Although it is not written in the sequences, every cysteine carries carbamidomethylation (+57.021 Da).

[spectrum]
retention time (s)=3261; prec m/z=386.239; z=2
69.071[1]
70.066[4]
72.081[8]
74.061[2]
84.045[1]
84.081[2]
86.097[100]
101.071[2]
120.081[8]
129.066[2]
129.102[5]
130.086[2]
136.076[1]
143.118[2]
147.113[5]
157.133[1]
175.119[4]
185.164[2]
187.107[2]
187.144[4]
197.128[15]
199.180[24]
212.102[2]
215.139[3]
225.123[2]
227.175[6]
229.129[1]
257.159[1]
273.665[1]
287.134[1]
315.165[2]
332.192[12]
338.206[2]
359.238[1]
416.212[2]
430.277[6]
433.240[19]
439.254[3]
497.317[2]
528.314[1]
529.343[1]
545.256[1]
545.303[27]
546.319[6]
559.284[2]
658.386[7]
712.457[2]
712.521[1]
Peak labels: 86.097 L/I immonium | 175.119 y1+ | 199.180 a2+ | 227.175 b2+ | 229.129 y2-NH3+ | 359.238 y3+ | 430.277 y4+ | 545.303 y5+ | 658.386 y6+
Proposed peptide: ILDALAR (very strong)
Modified residues: none | Calculated monoisotopic mass: 770.4650 Da | Measured neutral mass: 770.463 Da

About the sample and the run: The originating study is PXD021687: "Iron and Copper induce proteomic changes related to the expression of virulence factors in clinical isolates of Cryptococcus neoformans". The sample material stems from Cryptococcus neoformans VNI. Experimental condition: strain: clinical isolate 2807 (VNI); material: cytoplasmic protein extract of yeast cells; medium: minimal medium. The enzyme used for digestion was trypsin. Analysis was carried out on Q Exactive HF.